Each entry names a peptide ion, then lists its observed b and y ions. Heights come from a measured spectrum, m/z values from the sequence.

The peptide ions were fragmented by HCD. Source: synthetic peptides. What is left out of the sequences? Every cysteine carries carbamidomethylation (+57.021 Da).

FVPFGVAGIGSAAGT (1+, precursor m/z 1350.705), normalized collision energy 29
• 1231.65 → 4 = b14,
• 1203.64 → 2 = y14,
• 1174.63 → 11 = b13,
• 1104.57 → 100 = y13,
• 1103.59 → 11 = b12,
• 1032.55 → 9 = b11,
• 1007.52 → 2 = y12,
• 945.52 → 12 = b10,
• 888.50 → 41 = b9,
• 803.43 → 5 = y10,
• 775.41 → 33 = b8,
• 718.39 → 24 = b7,
• 704.36 → 32 = y9,
• 647.36 → 26 = b6,
• 633.32 → 33 = y8,
• 576.30 → 11 = y7,
• 548.29 → 20 = b5,
• 491.27 → 2 = b4,
• 463.21 → 7 = y6,
• 406.19 → 3 = y5,
• 344.20 → 4 = b3,
• 248.12 → 1 = y3,
• 247.14 → 4 = b2

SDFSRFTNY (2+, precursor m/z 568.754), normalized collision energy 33
• 1049.47 → 5 = y8,
• 955.43 → 45 = b8,
• 934.44 → 76 = y7,
• 841.38 → 27 = b7,
• 787.37 → 64 = y6,
• 740.34 → 23 = b6,
• 700.34 → 14 = y5,
• 593.27 → 27 = b5,
• 296.12 → 15 = y2,
• 203.07 → 37 = b2,
• 182.08 → 100 = y1

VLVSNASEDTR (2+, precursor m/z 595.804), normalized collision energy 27
• 1091.53 → 5 = y10,
• 978.45 → 90 = y9,
• 915.44 → 2 = b9,
• 879.38 → 100 = y8,
• 792.35 → 27 = y7,
• 678.31 → 20 = y6,
• 607.27 → 33 = y5,
• 584.34 → 4 = b6,
• 546.27 → 7 = y10(2+),
• 520.24 → 6 = y4,
• 513.30 → 1 = b5,
• 489.73 → 18 = y9(2+),
• 440.19 → 2 = y8(2+),
• 399.26 → 4 = b4,
• 396.68 → 2 = y7(2+),
• 391.19 → 3 = y3,
• 312.23 → 15 = b3,
• 276.17 → 20 = y2,
• 213.16 → 96 = b2,
• 175.12 → 2 = y1

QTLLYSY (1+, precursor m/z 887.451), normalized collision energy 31
• 456.28 → 29 = b4,
• 343.20 → 100 = b3,
• 269.11 → 25 = y2,
• 230.11 → 88 = b2,
• 182.08 → 8 = y1

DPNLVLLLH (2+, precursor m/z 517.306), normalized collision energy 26
• 878.53 → 5 = b8,
• 821.52 → 27 = y7,
• 765.45 → 8 = b7,
• 707.48 → 30 = y6,
• 652.37 → 10 = b6,
• 594.40 → 100 = y5,
• 539.28 → 22 = b5,
• 495.33 → 65 = y4,
• 459.79 → 38 = y8(2+),
• 440.21 → 48 = b4,
• 411.27 → 4 = y7(2+),
• 382.24 → 22 = y3,
• 327.13 → 35 = b3,
• 269.16 → 20 = y2,
• 213.09 → 15 = b2,
• 156.08 → 43 = y1

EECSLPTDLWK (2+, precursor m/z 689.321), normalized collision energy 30
• 1119.55 → 11 = y9,
• 959.52 → 18 = y8,
• 872.49 → 12 = y7,
• 759.40 → 100 = y6,
• 662.35 → 4 = y5,
• 619.24 → 1 = b5,
• 561.30 → 3 = y4,
• 560.28 → 3 = y9(2+),
• 506.16 → 2 = b4,
• 446.28 → 5 = y3,
• 419.12 → 4 = b3,
• 380.21 → 3 = y6(2+),
• 333.19 → 9 = y2,
• 259.09 → 6 = b2,
• 147.11 → 4 = y1

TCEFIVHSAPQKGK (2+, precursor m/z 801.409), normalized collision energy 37
• 1340.73 → 8 = y12,
• 1270.59 → 2 = b11,
• 1211.69 → 12 = y11,
• 1064.62 → 18 = y10,
• 1045.48 → 11 = b9,
• 974.44 → 15 = b8,
• 951.54 → 42 = y9,
• 887.41 → 14 = b7,
• 852.47 → 54 = y8,
• 750.35 → 4 = b6,
• 715.41 → 39 = y7,
• 651.28 → 15 = b5,
• 628.38 → 21 = y6,
• 606.35 → 3 = y11(2+),
• 557.34 → 100 = y5,
• 538.20 → 48 = b4,
• 460.29 → 6 = y4,
• 426.74 → 6 = y8(2+),
• 391.13 → 88 = b3,
• 332.23 → 36 = y3,
• 262.09 → 72 = b2,
• 204.13 → 39 = y2,
• 147.11 → 8 = y1

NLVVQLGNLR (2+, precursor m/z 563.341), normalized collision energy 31
• 898.55 → 63 = y8,
• 799.48 → 100 = y7,
• 700.41 → 45 = y6,
• 667.41 → 1 = b6,
• 572.35 → 22 = y5,
• 554.33 → 2 = b5,
• 459.27 → 25 = y4,
• 426.27 → 4 = b4,
• 402.25 → 3 = y3,
• 400.24 → 2 = y7(2+),
• 350.71 → 1 = y6(2+),
• 327.20 → 54 = b3,
• 288.20 → 2 = y2,
• 228.13 → 57 = b2,
• 175.12 → 3 = y1

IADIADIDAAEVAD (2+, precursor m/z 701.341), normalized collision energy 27
• 1197.60 → 7 = b12,
• 1098.53 → 76 = b11,
• 969.49 → 44 = b10,
• 898.45 → 35 = b9,
• 827.41 → 16 = b8,
• 712.39 → 24 = b7,
• 599.30 → 57 = b6,
• 484.28 → 13 = b5,
• 433.19 → 7 = y4,
• 413.24 → 16 = b4,
• 304.15 → 15 = y3,
• 300.16 → 45 = b3,
• 205.08 → 100 = y2,
• 185.13 → 20 = b2,
• 134.04 → 35 = y1

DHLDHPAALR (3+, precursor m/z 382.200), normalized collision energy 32
• 779.42 → 1 = y7,
• 664.39 → 3 = y6,
• 618.26 → 8 = b5,
• 527.33 → 83 = y5,
• 481.20 → 34 = b4,
• 446.75 → 3 = y8(2+),
• 430.28 → 100 = y4,
• 429.20 → 1 = b8(2+),
• 393.68 → 2 = b7(2+),
• 390.21 → 2 = y7(2+),
• 366.18 → 33 = b3,
• 359.24 → 47 = y3,
• 332.70 → 7 = y6(2+),
• 309.64 → 3 = b5(2+),
• 288.20 → 5 = y2,
• 264.17 → 55 = y5(2+),
• 253.09 → 73 = b2,
• 175.12 → 24 = y1

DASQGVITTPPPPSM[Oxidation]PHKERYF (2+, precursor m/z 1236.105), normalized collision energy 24
• 1598.78 → 28 = y13,
• 1501.73 → 8 = y12,
• 1404.67 → 5 = y11,
• 1178.59 → 38 = y21(2+),
• 1153.57 → 11 = b21(2+),
• 1143.07 → 7 = y20(2+),
• 1072.03 → 7 = b20(2+),
• 1035.53 → 10 = y18(2+),
• 976.50 → 19 = y7,
• 957.48 → 22 = y16(2+),
• 900.94 → 16 = y15(2+),
• 873.43 → 23 = b9,
• 850.42 → 14 = y14(2+),
• 799.89 → 100 = y13(2+),
• 772.38 → 17 = b8,
• 671.34 → 31 = b7,
• 614.29 → 7 = y4,
• 558.25 → 43 = b6,
• 485.25 → 11 = y3,
• 459.18 → 10 = b5

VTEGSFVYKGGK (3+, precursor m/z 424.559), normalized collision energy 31
• 1071.55 → 3 = y10,
• 942.50 → 67 = y9,
• 885.48 → 20 = y8,
• 798.45 → 34 = y7,
• 651.38 → 69 = y6,
• 586.80 → 13 = y11(2+),
• 552.31 → 100 = y5,
• 536.28 → 11 = y10(2+),
• 471.76 → 26 = y9(2+),
• 443.25 → 9 = y8(2+),
• 399.73 → 14 = y7(2+),
• 389.25 → 44 = y4,
• 326.19 → 5 = y6(2+),
• 276.66 → 4 = y5(2+),
• 261.16 → 57 = y3,
• 204.13 → 8 = y2,
• 201.12 → 21 = b2,
• 147.11 → 9 = y1

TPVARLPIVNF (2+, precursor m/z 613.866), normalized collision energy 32
• 1125.68 → 5 = y10,
• 1061.65 → 19 = b10,
• 1028.63 → 30 = y9,
• 947.60 → 90 = b9,
• 929.56 → 29 = y8,
• 858.52 → 7 = y7,
• 848.54 → 100 = b8,
• 735.45 → 3 = b7,
• 702.42 → 2 = y6,
• 638.40 → 37 = b6,
• 589.33 → 7 = y5,
• 563.34 → 2 = y10(2+),
• 531.33 → 7 = b10(2+),
• 525.31 → 24 = b5,
• 474.31 → 15 = b9(2+),
• 424.77 → 39 = b8(2+),
• 379.20 → 8 = y3,
• 369.21 → 3 = b4,
• 368.23 → 45 = b7(2+),
• 319.70 → 14 = b6(2+),
• 298.18 → 11 = b3,
• 280.13 → 60 = y2,
• 199.11 → 24 = b2,
• 166.09 → 36 = y1